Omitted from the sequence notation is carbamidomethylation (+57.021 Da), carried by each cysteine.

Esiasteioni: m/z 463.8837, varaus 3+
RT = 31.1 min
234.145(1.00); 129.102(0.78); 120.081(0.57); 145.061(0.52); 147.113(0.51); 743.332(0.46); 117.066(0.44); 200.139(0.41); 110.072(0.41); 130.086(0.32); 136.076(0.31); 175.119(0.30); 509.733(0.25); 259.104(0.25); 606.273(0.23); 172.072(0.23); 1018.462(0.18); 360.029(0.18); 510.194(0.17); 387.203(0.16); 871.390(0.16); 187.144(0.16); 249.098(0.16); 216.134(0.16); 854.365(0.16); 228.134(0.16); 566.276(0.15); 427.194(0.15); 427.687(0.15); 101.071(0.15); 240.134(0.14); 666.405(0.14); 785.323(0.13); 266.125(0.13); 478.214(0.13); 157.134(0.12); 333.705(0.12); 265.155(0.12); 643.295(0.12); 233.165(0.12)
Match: SGNLFQHQEDSK (99%)
PTMs: none
Chemical formula: C58H88N18O22
Error: -2.0 ppm
Intensity explained: 79%
From protein: Protein Niban 2 (NIBAN2, Q96TA1)
Species: Homo sapiens
Order not fixed by the main ion series: S1-G2, E9-D10
Ion assignments:
234.145(1.00) [y2]; 129.102(0.78) [y1-H2O]; 120.081(0.57) [F immonium]; 145.061(0.52) [b2]; 147.113(0.51) [y1]; 743.332(0.46) [y6]; 117.066(0.44) [a2]; 200.139(0.41) [int. NL-CO]; 110.072(0.41) [H immonium]; 130.086(0.32) [y1-NH3]; 136.076(0.31) [unassigned]; 175.119(0.30) [unassigned]; 509.733(0.25) [y8^2]; 259.104(0.25) [b3]; 606.273(0.23) [y5]; 172.072(0.23) [int. GN]; 1018.462(0.18) [y8]; 360.029(0.18) [unassigned]; 510.194(0.17) [int. HQED]; 387.203(0.16) [unassigned]; 871.390(0.16) [y7]; 187.144(0.16) [unassigned]; 249.098(0.16) [unassigned]; 216.134(0.16) [y2-H2O]; 854.365(0.16) [y7-NH3]; 228.134(0.16) [int. NL]; 566.276(0.15) [y9^2]; 427.194(0.15) [y7-H2O^2]; 427.687(0.15) [y7-NH3^2]; 101.071(0.15) [Q immonium]; 240.134(0.14) [unassigned]; 666.405(0.14) [unassigned]; 785.323(0.13) [unassigned]; 266.125(0.13) [int. QH]; 478.214(0.13) [y4]; 157.134(0.12) [unassigned]; 333.705(0.12) [unassigned]; 265.155(0.12) [unassigned]; 643.295(0.12) [y11-NH3^2]; 233.165(0.12) [unassigned]

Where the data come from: Source species: Homo sapiens. Fragmentation method: HCD.